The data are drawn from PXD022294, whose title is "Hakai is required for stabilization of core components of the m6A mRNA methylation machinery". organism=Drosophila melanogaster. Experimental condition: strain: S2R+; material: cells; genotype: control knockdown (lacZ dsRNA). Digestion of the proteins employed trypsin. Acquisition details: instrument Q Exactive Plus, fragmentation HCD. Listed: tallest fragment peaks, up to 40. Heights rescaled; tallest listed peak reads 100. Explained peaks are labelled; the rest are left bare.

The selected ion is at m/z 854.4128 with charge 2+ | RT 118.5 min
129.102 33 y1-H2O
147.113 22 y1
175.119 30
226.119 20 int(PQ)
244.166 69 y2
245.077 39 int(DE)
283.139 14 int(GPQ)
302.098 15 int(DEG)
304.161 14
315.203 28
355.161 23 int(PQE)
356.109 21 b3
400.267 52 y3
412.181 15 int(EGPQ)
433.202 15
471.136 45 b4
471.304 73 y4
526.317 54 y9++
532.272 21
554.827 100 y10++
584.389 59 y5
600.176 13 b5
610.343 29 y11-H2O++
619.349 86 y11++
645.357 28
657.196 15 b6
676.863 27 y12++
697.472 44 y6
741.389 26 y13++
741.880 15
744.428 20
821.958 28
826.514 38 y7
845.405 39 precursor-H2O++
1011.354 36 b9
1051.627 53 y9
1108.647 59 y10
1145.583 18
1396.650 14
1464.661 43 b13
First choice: (-17.03)-QDEDEGPQELLARPK (99%)
Modifications: cyclisation to pyroglutamate on the N-terminus; Elemental formula: C72H114N20O28; Mass error: -0.1 ppm; Backbone bonds with an ion: 12 of 14; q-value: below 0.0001